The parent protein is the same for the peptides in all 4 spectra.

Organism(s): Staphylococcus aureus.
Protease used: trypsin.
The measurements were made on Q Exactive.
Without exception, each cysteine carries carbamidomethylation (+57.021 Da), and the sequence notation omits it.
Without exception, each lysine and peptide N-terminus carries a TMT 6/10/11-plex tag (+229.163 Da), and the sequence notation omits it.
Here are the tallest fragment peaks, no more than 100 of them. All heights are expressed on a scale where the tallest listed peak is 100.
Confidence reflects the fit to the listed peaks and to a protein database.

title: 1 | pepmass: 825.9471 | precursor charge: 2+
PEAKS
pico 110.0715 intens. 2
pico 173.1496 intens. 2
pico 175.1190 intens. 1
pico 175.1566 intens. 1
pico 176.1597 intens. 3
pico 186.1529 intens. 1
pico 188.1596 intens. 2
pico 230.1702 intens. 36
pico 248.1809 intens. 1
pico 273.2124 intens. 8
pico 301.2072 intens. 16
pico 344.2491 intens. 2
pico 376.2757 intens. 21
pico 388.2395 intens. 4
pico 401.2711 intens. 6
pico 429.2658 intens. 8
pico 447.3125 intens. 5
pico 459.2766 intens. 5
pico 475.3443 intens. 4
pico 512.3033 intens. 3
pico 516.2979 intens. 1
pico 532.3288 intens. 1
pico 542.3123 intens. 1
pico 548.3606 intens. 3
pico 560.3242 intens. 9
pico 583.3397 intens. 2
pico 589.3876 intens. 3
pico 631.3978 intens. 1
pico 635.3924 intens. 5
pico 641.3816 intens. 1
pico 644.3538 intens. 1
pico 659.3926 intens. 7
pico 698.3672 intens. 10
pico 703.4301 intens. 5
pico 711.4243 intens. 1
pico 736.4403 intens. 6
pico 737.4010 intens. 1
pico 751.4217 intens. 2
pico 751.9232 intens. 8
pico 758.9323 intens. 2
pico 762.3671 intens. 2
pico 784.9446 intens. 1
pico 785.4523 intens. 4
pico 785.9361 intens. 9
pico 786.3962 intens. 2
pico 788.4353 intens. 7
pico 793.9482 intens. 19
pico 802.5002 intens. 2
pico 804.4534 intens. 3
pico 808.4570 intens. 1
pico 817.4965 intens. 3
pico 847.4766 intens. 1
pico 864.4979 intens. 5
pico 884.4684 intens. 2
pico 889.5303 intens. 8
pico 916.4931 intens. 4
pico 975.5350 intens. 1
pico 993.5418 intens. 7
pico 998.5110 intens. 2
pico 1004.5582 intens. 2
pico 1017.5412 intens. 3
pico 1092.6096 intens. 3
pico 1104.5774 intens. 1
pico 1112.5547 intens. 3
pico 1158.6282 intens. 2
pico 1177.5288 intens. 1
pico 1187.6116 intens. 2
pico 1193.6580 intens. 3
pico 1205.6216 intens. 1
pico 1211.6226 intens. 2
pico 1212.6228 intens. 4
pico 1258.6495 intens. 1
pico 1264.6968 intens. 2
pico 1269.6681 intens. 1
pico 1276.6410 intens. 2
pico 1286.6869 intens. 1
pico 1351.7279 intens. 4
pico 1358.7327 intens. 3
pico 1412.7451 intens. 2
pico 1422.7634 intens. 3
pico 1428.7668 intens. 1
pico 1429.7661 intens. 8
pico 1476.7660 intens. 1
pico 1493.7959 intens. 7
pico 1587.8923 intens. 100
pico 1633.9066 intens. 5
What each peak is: [(230.1702, "intact tag"), (376.2757, "y1"), (793.9482, "precursor-CH4SO++"), (301.2072, "b1"), (698.3672, "b5-CH4SO"), (429.2658, "b2"), (273.2124, "a1"), (889.5303, "y6"), (401.2711, "a2"), (703.4301, "y4"), (475.3443, "y2"), (589.3876, "y3"), (1112.5547, "b9-CH4SO"), (512.3033, "b3-CH4SO"), (762.3671, "b5"), (998.5110, "b8-CH4SO"), (1004.5582, "y7"), (884.4684, "b7-CH4SO"), (1158.6282, "y9-CH4SO"), (802.5002, "y5"), (583.3397, "b4-CH4SO"), (1211.6226, "b10-CH4SO"), (1286.6869, "y10-CH4SO")]
What it could be:
  AQM[Oxidation]ADSVNNVK (99%)

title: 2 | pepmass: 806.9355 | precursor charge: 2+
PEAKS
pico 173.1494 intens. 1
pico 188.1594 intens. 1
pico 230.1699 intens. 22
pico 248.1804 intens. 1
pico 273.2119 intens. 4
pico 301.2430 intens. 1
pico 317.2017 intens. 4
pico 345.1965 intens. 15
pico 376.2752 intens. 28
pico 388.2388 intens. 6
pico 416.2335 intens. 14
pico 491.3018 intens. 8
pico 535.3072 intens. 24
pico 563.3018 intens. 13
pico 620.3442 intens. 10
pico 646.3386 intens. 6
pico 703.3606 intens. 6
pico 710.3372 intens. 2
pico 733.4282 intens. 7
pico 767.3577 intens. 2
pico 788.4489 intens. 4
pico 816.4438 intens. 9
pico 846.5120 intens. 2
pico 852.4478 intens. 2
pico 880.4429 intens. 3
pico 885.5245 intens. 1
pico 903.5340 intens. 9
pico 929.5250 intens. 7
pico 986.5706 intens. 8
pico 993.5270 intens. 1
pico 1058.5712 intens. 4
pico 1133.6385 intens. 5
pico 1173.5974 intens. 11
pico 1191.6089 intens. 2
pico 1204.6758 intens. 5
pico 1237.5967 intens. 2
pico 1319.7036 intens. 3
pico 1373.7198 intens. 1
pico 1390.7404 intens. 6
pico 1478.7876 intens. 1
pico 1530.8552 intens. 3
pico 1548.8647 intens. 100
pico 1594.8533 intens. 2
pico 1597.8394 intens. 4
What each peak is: [(376.2752, "y1"), (535.3072, "a3"), (230.1699, "intact tag"), (345.1965, "b1"), (416.2335, "b2"), (563.3018, "b3"), (1173.5974, "b9-CH4SO"), (620.3442, "y3"), (816.4438, "b6-CH4SO"), (903.5340, "y6"), (986.5706, "y7-CH4SO"), (491.3018, "y2"), (929.5250, "b7-CH4SO"), (733.4282, "y4"), (703.3606, "b5-CH4SO"), (646.3386, "b4-CH4SO"), (388.2388, "a2"), (1204.6758, "y9-CH4SO"), (1133.6385, "y8-CH4SO"), (1058.5712, "b8-CH4SO"), (317.2017, "a1"), (880.4429, "b6"), (846.5120, "y5"), (1237.5967, "b9"), (767.3577, "b5"), (710.3372, "b4"), (852.4478, "a6"), (993.5270, "b7"), (885.5245, "y6-H2O")]
What it could be:
  DAFM[Oxidation]GLIEDK (99%)

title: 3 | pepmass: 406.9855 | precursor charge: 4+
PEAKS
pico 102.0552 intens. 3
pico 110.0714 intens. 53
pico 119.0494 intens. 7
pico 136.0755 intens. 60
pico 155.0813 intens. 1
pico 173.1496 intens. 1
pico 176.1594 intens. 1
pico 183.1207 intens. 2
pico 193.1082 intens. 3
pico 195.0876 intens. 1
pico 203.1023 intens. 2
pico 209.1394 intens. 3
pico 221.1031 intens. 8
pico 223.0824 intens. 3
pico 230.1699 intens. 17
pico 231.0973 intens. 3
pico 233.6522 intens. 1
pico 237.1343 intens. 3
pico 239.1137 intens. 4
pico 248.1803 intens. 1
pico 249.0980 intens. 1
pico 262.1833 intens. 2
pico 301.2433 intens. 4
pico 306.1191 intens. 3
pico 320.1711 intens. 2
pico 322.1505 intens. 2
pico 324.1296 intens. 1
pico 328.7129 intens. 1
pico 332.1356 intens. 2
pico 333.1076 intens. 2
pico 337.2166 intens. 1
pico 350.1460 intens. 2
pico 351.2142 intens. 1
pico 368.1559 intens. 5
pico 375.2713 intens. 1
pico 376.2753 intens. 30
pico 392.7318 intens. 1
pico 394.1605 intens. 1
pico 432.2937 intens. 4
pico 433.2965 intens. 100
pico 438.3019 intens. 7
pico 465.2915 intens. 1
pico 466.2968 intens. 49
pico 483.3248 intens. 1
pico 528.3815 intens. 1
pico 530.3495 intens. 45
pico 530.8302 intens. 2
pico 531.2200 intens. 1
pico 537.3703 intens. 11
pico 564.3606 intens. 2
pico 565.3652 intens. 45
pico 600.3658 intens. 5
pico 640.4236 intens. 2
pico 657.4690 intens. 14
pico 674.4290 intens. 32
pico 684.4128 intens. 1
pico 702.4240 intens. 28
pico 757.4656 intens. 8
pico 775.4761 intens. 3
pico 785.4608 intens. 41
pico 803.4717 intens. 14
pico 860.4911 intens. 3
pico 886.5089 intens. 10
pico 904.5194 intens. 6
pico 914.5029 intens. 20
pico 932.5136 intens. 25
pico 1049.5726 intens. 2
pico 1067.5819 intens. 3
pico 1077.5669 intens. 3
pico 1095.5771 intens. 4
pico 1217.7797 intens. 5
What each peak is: [(433.2965, "y2"), (136.0755, "Imm-Y"), (110.0714, "Imm-H"), (466.2968, "b2"), (565.3652, "b3"), (530.3495, "y3"), (785.4608, "b5-H2O"), (674.4290, "a4"), (376.2753, "y1"), (702.4240, "b4"), (932.5136, "b6"), (914.5029, "b6-H2O"), (230.1699, "intact tag"), (803.4717, "b5"), (537.3703, "a3"), (221.1031, "internal HT-H2O"), (438.3019, "a2"), (904.5194, "a6"), (368.1559, "internal HTE"), (239.1137, "internal HT"), (301.2433, "a1"), (1095.5771, "b7"), (1067.5819, "a7"), (102.0552, "Imm-E"), (237.1343, "internal HV"), (775.4761, "a5"), (231.0973, "internal TE"), (1077.5669, "b7-H2O"), (209.1394, "internal HV-CO"), (350.1460, "internal HTE-H2O"), (203.1023, "internal TE-CO"), (684.4128, "b4-H2O"), (155.0813, "internal PG"), (233.6522, "b2++"), (394.1605, "internal TEY"), (531.2200, "internal HTEY")]
What it could be:
  VHVHTEYPGK (99%)

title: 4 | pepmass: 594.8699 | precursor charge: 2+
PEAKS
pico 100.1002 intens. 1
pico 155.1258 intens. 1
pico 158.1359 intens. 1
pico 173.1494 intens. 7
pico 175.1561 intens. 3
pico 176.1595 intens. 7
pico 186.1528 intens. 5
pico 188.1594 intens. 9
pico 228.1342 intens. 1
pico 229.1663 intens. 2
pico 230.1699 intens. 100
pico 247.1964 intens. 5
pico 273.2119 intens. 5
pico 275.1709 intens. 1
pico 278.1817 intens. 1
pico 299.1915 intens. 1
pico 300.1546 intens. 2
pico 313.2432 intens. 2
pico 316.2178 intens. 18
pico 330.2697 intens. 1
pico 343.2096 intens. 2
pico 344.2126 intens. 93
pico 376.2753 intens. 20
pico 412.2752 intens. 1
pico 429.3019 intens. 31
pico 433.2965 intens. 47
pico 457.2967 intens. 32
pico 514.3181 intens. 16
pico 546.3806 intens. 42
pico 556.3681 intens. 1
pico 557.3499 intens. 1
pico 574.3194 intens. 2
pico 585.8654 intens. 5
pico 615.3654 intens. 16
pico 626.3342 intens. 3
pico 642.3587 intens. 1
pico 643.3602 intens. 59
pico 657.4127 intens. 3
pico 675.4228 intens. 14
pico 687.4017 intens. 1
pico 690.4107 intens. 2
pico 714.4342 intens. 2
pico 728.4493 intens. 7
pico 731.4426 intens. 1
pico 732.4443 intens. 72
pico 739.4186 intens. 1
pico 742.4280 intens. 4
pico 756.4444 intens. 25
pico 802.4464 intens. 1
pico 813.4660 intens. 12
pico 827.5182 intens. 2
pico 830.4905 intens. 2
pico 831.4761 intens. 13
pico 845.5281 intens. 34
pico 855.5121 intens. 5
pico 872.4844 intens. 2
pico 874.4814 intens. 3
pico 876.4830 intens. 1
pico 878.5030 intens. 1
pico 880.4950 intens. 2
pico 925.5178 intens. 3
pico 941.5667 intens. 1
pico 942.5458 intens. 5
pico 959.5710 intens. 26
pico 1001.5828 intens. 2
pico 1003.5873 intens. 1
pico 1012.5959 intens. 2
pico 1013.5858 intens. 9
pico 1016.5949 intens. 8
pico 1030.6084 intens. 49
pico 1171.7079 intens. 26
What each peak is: [(230.1699, "intact tag"), (344.2126, "b1"), (732.4443, "y5"), (643.3602, "b4"), (433.2965, "y2"), (546.3806, "y3"), (845.5281, "y6"), (457.2967, "b2"), (429.3019, "a2"), (756.4444, "b5"), (376.2753, "y1"), (316.2178, "a1"), (514.3181, "b3"), (615.3654, "a4"), (675.4228, "y4"), (813.4660, "b6"), (728.4493, "a5"), (585.8654, "precursor-H2O++"), (657.4127, "y4-H2O"), (626.3342, "b4-NH3"), (714.4342, "y5-H2O"), (300.1546, "internal IGE"), (827.5182, "y6-H2O"), (739.4186, "b5-NH3")]
What it could be:
  NIGELGK (99%)

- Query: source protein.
  Uncharacterized protein SAV1226 (SAV1226, Q99UP2).

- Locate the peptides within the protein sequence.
  NIGELGK (63-69), VHVHTEYPGK (281-290), AQMADSVNNVK (435-445), DAFMGLIEDK (466-475).

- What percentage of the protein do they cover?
  7% of the sequence (38 out of 548 residues).